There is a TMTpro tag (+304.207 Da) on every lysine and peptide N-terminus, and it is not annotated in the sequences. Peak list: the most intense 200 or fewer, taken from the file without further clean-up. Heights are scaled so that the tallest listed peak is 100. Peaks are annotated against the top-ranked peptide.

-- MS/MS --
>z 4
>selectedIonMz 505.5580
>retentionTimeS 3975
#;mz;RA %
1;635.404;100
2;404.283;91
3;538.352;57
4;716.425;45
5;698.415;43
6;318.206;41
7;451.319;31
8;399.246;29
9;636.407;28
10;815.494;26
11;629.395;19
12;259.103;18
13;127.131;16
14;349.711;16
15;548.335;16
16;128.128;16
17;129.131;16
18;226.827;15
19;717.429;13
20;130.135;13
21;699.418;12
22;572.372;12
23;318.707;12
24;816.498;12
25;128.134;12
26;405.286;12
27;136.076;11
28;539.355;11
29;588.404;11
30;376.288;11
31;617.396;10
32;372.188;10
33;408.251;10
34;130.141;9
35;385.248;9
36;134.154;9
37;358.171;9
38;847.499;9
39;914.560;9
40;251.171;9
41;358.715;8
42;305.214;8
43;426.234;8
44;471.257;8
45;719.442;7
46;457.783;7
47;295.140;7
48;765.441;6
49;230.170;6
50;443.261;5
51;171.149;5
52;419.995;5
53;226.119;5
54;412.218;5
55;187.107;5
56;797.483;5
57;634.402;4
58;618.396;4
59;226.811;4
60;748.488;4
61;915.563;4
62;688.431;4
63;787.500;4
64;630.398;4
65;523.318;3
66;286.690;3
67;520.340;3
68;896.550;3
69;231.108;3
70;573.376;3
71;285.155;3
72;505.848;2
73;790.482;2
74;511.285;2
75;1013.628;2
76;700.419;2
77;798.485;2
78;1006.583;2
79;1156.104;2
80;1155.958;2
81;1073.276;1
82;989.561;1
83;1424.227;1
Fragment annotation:
y1	451.32
y2	538.35
y3	635.40
y3++	318.21
y4	748.49
y7	1006.58
b1	404.28
b3	572.37
b4	629.40
b5	716.43
b6	815.49
b7	914.56
b8	1013.63
y2-H2O	520.34
y3-H2O	617.40
y7-NH3	989.56
b5-H2O	698.42
b6-H2O	797.48
b7-H2O	896.55
a1	376.29
a5	688.43
a6	787.50
internal SV	187.11
internal PAG	226.12
internal SGN	259.10
internal GNL	285.16
internal VSGN	358.17
internal SGNL	372.19
internal NLPS	412.22
internal PAGSVV	511.29
tag ion	305.21
reporter ion	127.13
reporter ion	128.13
reporter ion	128.13
reporter ion	129.13
reporter ion	130.14
reporter ion	130.14
reporter ion	134.15
y3++ M+1	318.71
b1 M+1	405.29
y2 M+1	539.36
b3 M+1	573.38
y3-H2O M+1	618.40
b4 M+1	630.40
y3 M+1	636.41
b5-H2O M+1	699.42
b5-H2O M+2	700.42
b5 M+1	717.43
b6-H2O M+1	798.49
b6 M+1	816.50
b7 M+1	915.56
Peptide matches:
1. VPAGSVVVSGNLPSK	0.99
PTMs: only the fixed ones
Calculated mass: 2018.2021 Da
Mass error: +0.4 ppm
Matched intensity: 77%
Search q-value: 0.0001
Residues whose order the peaks leave open: P2-A3, S9-N11

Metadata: Proteins were subjected to digestion with trypsin. Source instrument: Orbitrap Fusion Lumos.